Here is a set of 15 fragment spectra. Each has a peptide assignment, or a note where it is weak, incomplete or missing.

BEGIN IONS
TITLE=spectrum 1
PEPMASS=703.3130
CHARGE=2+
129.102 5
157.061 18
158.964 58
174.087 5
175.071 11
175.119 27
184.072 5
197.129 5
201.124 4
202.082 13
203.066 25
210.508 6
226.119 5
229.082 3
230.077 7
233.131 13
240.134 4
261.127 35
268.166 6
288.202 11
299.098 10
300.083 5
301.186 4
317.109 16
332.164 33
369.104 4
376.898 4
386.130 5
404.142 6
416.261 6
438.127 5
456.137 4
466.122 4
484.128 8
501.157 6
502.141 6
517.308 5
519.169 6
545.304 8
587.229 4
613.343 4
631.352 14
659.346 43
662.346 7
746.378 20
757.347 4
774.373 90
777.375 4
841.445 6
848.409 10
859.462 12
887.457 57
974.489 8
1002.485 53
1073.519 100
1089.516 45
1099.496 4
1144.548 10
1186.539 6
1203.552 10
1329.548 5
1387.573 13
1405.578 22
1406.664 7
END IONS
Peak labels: 175.12 y(1) +R, 288.20 y(2) +I, 416.26 y(3) +Q, 545.30 y(4) +T(+27.99), 659.35 y(5) +N, 774.37 y(6) +D, 887.46 y(7) +L, 1002.49 y(8) +D, 1089.52 y(9) +S, 1203.55 y(10) +N, 203.07 b(2) +SD, 317.11 b(3) +N, 404.14 b(4) +S, 519.17 b(5) +D, 757.35 y(6)-NH3, 1186.54 y(10)-NH3, 299.10 b(3)-H2O, 300.08 b(3)-NH3, 386.13 b(4)-H2O, 501.16 b(5)-H2O, 502.14 b(5)-NH3, 175.07 a(2), 174.09 int NS-CO, 184.07 int NS-H2O, 202.08 int NS, 230.08 int DN
Candidate: SDNSDLDNT(+27.99)QIR, high
Modified residues: formylation on T9
Molecular formula: C54H88N18O26

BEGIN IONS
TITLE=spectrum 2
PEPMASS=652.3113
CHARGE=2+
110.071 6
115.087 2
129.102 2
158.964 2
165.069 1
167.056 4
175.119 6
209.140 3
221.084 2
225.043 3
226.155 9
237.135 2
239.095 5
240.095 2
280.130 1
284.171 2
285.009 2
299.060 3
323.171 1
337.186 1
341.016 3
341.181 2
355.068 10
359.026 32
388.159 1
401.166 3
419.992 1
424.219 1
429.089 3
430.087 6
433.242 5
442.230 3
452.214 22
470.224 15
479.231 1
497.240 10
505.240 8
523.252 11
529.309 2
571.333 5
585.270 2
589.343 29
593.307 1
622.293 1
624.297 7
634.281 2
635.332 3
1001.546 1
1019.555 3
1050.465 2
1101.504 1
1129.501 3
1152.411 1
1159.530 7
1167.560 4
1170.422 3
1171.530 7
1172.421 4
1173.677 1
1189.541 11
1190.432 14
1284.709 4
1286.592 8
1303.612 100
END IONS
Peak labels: no assignments
Candidate: none found

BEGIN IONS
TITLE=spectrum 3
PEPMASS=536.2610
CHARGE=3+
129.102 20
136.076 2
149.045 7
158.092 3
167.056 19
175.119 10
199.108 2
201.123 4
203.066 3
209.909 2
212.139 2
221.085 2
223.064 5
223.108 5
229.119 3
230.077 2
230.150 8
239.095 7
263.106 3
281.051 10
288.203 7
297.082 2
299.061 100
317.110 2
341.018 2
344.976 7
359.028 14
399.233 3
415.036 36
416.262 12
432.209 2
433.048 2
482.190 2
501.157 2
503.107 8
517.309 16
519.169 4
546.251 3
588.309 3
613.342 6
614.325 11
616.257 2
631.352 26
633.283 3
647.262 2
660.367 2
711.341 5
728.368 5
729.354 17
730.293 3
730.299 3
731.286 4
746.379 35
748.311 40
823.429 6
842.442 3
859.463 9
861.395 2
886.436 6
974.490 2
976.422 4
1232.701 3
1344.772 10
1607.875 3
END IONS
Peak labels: 175.12 y(1) +R, 288.20 y(2) +I, 416.26 y(3) +Q, 517.31 y(4) +T, 631.35 y(5) +N, 746.38 y(6) +D, 859.46 y(7) +L, 974.49 y(8) +D, 230.15 b(2) +TK, 432.21 b(4) +SD, 546.25 b(5) +N, 633.28 b(6) +S, 748.31 b(7) +D, 861.40 b(8) +L, 976.42 b(9) +D, 158.09 y(1)-NH3, 399.23 y(3)-NH3, 613.34 y(5)-H2O, 614.33 y(5)-NH3, 728.37 y(6)-H2O, 729.35 y(6)-NH3, 842.44 y(7)-NH3, 212.14 b(2)-H2O, 616.26 b(6)-NH3, 730.30 b(7)-H2O, 731.29 b(7)-NH3, 201.12 int DL-CO, 203.07 int SD, 229.12 int DL, 230.08 int DN, 317.11 int SDN
Candidate: TKSDNSDLDNTQIR, high; or KTSDNSDLDNTQIR, very low
Modified residues: none
Molecular formula: C63H107N21O28

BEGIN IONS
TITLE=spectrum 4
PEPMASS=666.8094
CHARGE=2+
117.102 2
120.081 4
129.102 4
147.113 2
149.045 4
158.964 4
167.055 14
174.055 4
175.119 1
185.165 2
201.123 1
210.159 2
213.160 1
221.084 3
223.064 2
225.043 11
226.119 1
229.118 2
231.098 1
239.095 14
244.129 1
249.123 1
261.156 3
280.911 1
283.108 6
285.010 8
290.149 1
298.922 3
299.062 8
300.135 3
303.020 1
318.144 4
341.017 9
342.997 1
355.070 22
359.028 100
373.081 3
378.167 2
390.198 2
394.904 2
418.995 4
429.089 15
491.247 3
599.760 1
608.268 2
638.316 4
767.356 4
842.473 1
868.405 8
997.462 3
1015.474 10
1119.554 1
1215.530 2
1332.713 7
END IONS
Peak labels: 147.11 y(1) +K, 261.16 y(2) +N, 390.20 y(3) +E, 491.25 y(4) +T, 638.32 y(5) +F, 767.36 y(6) +E, 868.41 y(7) +T, 1015.47 y(8) +F, 318.14 b(2) +VW(+31.99), 129.10 y(1)-H2O, 244.13 y(2)-NH3, 997.46 y(8)-H2O, 1215.53 y(9)-H2O, 608.27 y(9)-H2O++, 300.14 b(2)-H2O, 290.15 a(2), 120.08 F immonium
Candidate: VW(+31.99)FTEFTENK, high
Modified residues: dioxidation on W2
Molecular formula: C62H85N13O20

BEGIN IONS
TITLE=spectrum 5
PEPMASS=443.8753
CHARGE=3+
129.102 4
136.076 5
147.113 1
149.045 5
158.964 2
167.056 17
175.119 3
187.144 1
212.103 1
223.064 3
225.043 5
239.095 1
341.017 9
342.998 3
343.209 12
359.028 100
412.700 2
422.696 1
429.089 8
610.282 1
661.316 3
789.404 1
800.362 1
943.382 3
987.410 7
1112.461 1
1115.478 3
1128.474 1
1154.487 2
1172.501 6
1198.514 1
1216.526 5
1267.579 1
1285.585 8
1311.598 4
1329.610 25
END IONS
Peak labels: 175.12 y(1) +R, 343.21 y(3) +PA, 1115.48 y(9), 1216.53 y(10) +T, 987.41 b(8), 1198.51 y(10)-H2O, 187.14 a(2), 1329.61 prec
Candidate: LTFKENTDPAR + a calcium ion in place of two protons (+37.947 Da) (site open), low

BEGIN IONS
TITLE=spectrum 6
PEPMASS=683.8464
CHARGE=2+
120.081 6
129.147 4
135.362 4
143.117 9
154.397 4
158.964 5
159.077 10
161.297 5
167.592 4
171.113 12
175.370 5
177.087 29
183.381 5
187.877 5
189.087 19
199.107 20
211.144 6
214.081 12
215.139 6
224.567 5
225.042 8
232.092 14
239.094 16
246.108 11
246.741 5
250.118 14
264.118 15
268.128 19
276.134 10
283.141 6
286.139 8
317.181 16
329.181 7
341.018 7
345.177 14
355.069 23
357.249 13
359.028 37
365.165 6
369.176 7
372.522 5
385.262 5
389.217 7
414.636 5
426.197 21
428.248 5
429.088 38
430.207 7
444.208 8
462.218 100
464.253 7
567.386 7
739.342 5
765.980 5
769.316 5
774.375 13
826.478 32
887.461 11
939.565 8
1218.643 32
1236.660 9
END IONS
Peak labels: 177.09 y(2) +TG, 264.12 y(3) +S, 365.17 y(4) +T, 462.22 y(5) +P, 232.09 b(3) +SSG, 345.18 b(4) +I, 159.08 y(2)-H2O, 246.11 y(3)-H2O, 444.21 y(5)-H2O, 214.08 b(3)-H2O, 774.38 b(8)-H2O, 887.46 b(9)-H2O, 317.18 a(4), 268.13 int PTS-H2O, 286.14 int PTS, 389.22 int IFQ, 120.08 F immonium
Candidate: SSGIFQATIPTSTG, high
Modified residues: none
Molecular formula: C59H95N15O22

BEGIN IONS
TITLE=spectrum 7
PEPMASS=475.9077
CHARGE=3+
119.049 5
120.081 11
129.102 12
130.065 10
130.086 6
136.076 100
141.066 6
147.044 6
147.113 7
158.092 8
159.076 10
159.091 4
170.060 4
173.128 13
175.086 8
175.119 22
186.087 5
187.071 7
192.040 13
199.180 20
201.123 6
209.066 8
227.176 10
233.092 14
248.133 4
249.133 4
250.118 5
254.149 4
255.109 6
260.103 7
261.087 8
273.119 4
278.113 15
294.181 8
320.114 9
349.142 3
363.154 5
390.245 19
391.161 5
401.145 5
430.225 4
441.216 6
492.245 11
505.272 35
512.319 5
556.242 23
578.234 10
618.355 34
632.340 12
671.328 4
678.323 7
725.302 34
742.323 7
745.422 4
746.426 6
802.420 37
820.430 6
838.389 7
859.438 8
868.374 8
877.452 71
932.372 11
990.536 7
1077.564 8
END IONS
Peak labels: 175.12 y(1) +R, 390.25 y(3) +SK, 505.27 y(4) +D, 618.36 y(5) +I, 820.43 y(6) +W(+15.99), 877.45 y(7) +G, 990.54 y(8) +I, 1077.56 y(9) +S, 278.11 b(2) +YN, 158.09 y(1)-NH3, 802.42 y(6)-H2O, 859.44 y(7)-H2O, 430.23 y(7)-H2O++, 260.10 b(2)-H2O, 261.09 b(2)-NH3, 250.12 a(2), 141.07 int AS-H2O, 159.08 int AS, 173.13 int SI-CO, 186.09 int NA, 201.12 int SI, 255.11 int NAS-H2O, 273.12 int NAS, 136.08 Y immonium, 159.09 W immonium
Candidate: YNASIGW(+15.99)IDSKR, high
Modified residues: oxidation on W7
Molecular formula: C63H96N18O20

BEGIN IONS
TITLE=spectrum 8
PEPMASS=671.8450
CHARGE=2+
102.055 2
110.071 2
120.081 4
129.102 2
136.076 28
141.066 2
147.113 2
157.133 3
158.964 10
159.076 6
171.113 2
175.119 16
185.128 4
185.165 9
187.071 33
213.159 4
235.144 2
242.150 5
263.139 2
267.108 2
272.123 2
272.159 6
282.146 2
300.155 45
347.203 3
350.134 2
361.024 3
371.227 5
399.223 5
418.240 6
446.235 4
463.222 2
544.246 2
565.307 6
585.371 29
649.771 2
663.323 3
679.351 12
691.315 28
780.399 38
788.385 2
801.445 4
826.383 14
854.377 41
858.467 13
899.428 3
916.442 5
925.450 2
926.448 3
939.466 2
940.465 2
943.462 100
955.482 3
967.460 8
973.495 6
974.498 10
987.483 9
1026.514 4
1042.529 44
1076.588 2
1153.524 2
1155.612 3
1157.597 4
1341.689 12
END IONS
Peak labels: 175.12 y(1) +R, 347.20 y(3) +TA, 418.24 y(4) +A, 565.31 y(5) +F, 679.35 y(6) +N, 780.40 y(7) +T, 943.46 y(8) +Y, 1042.53 y(9) +V, 1155.61 y(10) +L, 187.07 b(2) +GE, 300.16 b(3) +L, 399.22 b(4) +V, 925.45 y(8)-H2O, 282.15 b(3)-H2O, 159.08 a(2), 272.16 a(3), 371.23 a(4), 185.17 int LV-CO, 213.16 int LV, 235.14 int VY-CO, 263.14 int VY, 102.06 E immonium, 120.08 F immonium, 136.08 Y immonium, 926.45 y(8)-H2O isotope
Candidate: GELVYTNFATAR via the M+1 peak, very high
Modified residues: none
Molecular formula: C60H92N16O19

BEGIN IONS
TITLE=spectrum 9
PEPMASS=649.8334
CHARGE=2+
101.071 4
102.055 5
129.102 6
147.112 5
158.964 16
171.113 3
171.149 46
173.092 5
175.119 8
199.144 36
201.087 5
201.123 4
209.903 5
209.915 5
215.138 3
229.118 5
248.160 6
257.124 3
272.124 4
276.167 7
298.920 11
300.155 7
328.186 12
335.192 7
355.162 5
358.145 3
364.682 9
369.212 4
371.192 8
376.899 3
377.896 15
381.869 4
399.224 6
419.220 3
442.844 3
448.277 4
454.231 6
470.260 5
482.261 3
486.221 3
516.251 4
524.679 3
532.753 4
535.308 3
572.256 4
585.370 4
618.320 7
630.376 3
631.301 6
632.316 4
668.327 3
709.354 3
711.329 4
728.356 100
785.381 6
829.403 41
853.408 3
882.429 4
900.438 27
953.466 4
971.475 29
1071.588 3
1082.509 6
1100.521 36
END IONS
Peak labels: 175.12 y(1) +R, 276.17 y(2) +T, 631.30 y(5) +PEE, 728.36 y(6) +P, 364.68 y(6)++, 829.40 y(7) +T, 900.44 y(8) +A, 971.48 y(9) +A, 1100.52 y(10) +E, 199.14 b(2) +VV, 328.19 b(3) +E, 399.22 b(4) +A, 470.26 b(5) +A, 711.33 y(6)-NH3, 882.43 y(8)-H2O, 953.47 y(9)-H2O, 1082.51 y(10)-H2O, 171.15 a(2), 173.09 int AT, 201.09 int EA, 201.12 int VE-CO, 229.12 int VE, 272.12 int EAA, 300.16 int VEA, 371.19 int VEAA, 102.06 E immonium
Candidate: VVEAATPPEETR, very high
Modified residues: none
Molecular formula: C55H91N15O21

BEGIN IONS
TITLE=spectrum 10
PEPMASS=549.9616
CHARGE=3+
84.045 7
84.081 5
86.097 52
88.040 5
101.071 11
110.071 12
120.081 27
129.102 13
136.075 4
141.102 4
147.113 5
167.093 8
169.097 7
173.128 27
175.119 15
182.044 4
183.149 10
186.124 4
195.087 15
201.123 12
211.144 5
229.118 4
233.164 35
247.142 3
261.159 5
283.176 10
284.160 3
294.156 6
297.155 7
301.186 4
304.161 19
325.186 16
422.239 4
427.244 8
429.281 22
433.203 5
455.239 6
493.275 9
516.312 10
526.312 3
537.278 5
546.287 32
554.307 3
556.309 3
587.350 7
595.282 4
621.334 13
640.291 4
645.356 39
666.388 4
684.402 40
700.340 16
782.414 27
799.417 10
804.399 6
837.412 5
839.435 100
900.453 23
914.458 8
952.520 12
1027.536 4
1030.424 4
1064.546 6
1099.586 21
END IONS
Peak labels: 147.11 y(1) +K, 429.28 y(4) +PGK, 516.31 y(5) +S, 587.35 y(6) +A, 684.40 y(7) +P, 914.46 y(9) +DD, 1027.54 y(10) +L, 211.14 b(2) +PI, 325.19 b(3) +N, 422.24 b(4) +P, 493.28 b(5) +A, 621.33 b(6) +Q, 129.10 y(1)-H2O, 666.39 y(7)-H2O, 183.15 a(2), 283.18 int PGK, 297.16 int PAQ, 640.29 int PAQLDD, 84.05 Q-NH3 immonium, 84.08 K-NH3 immonium, 86.10 L/I immonium, 88.04 D immonium, 101.07 Q immonium
Candidate: PINPAQLDDPASPGKK, very high
Modified residues: none
Molecular formula: C72H118N20O24

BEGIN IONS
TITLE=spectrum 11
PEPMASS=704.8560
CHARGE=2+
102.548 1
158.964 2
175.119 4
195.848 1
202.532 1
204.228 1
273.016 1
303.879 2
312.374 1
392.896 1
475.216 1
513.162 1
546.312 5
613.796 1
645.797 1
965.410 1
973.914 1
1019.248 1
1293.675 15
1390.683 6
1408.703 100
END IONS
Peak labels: 175.12 y(1) +R, 1293.68 y(12), 965.41 b(9), 1408.70 prec
Candidate: DSDAVEQVVVGLR + a sodium ion in place of a proton (+21.982 Da) (site open), very low

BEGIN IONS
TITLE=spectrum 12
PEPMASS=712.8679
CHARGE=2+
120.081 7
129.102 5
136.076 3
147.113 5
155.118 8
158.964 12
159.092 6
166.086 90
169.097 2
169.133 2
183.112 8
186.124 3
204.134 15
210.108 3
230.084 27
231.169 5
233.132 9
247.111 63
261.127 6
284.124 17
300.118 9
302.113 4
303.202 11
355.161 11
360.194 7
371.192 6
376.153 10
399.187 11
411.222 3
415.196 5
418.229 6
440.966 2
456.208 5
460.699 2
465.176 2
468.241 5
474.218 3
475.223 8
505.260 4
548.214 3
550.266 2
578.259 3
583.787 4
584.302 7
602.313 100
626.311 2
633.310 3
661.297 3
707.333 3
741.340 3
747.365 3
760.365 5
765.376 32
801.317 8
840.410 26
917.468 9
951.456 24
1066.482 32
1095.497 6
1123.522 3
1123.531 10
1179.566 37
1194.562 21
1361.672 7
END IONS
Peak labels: 231.17 y(2) +IV, 626.31 b(6), 741.34 b(7) +D, 840.41 b(8) +V, 1123.52 b(11) +PAD, 1194.56 b(12) +A
Candidate: GPDDKLDVPADAIV, moderate

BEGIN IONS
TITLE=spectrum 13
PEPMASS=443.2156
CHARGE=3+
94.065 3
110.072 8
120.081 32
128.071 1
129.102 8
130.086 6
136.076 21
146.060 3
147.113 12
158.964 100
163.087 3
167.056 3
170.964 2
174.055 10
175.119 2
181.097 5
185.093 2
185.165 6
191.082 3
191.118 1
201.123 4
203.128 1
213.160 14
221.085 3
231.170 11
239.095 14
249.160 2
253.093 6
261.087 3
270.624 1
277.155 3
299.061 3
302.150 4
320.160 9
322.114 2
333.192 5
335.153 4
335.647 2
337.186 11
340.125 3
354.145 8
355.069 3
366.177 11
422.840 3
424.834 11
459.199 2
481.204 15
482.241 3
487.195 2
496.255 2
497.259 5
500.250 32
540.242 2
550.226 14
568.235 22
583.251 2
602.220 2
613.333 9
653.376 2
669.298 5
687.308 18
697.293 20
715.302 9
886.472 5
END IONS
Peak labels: 147.11 y(1) +K, 337.19 y(2) +W(+3.99), 500.25 y(3) +Y, 613.33 y(4) +I, 366.18 b(3) +DIH, 481.20 b(4) +D, 568.24 b(5) +S, 715.30 b(6) +F, 129.10 y(1)-H2O, 130.09 y(1)-NH3, 320.16 y(2)-NH3, 482.24 y(3)-H2O, 550.23 b(5)-H2O, 697.29 b(6)-H2O, 201.12 a(2), 540.24 a(5), 687.31 a(6), 249.16 int IY-CO, 253.09 int HD, 277.16 int IY, 322.11 int HDS-H2O, 340.13 int HDS, 354.15 int YW(+3.99), 487.20 int HDSF, 110.07 H immonium, 120.08 F immonium, 136.08 Y immonium
Candidate: DIHDSFIYW(+3.99)K, high
Modified residues: oxidation to kynurenine on W9
Molecular formula: C63H86N14O18

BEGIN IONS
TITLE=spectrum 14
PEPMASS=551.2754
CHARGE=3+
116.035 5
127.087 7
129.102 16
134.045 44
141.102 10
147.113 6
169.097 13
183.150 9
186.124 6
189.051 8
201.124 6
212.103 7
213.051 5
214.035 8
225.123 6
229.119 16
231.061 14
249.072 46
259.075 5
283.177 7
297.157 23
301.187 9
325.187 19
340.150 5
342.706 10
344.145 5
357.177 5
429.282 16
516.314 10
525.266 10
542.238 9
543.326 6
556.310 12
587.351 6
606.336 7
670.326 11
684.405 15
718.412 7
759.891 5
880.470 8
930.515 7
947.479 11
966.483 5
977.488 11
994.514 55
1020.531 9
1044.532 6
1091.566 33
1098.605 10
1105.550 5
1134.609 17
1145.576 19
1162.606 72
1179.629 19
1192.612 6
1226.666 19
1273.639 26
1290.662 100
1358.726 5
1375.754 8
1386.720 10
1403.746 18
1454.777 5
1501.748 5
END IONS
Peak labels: 134.05 y(1) +D, 249.07 y(2) +D, 542.24 b(4), 880.47 b(7) +KPI, 994.51 b(8) +N, 1091.57 b(9) +P, 1162.61 b(10) +A, 1290.66 b(11) +Q, 1403.75 b(12) +L, 759.89 b(13)++ +D, 116.04 y(1)-H2O, 231.06 y(2)-H2O, 344.15 y(3)-H2O, 606.34 b(5)-CH4SO, 930.52 b(8)-CH4SO, 977.49 b(8)-NH3, 1098.61 b(10)-CH4SO, 1145.58 b(10)-NH3, 1226.67 b(11)-CH4SO, 1273.64 b(11)-NH3, 1386.72 b(12)-NH3, 1454.78 b(13)-CH4SO, 1501.75 b(13)-NH3, 1134.61 a(10), 1375.75 a(12), 141.10 int PA-CO, 169.10 int PA, 201.12 int LD-CO, 212.10 int NP, 229.12 int LD, 297.16 int PAQ, 325.19 int PIN, 357.18 int QLD, 525.27 int PAQLD
Candidate: KEM(+15.99)HKPINPAQLDD, very high
Modified residues: oxidation on M3
Molecular formula: C70H114N20O24S

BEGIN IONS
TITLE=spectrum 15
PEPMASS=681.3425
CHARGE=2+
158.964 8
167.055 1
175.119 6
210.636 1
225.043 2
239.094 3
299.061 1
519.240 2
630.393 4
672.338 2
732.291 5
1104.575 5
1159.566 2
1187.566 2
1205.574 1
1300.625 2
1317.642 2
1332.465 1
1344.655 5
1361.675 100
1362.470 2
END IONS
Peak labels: 175.12 y(1) +R, 630.39 y(5), 1104.58 y(9), 732.29 b(7), 1187.57 b(11), 1159.57 a(11), 672.34 prec-H2O++, 1361.68 prec
Candidate: AGESLHDTQLIR plus a sodium ion in place of a proton (+21.982 Da), site not determined, low

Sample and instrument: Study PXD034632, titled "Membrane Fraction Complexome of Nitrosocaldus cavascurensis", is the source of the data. Organism(s): Candidatus Nitrosocaldus cavascurensis. Enzymatic digestion was performed using trypsin. For these measurements the instrument was Q Exactive HF. Note that fragments of known charge are reported as if singly charged.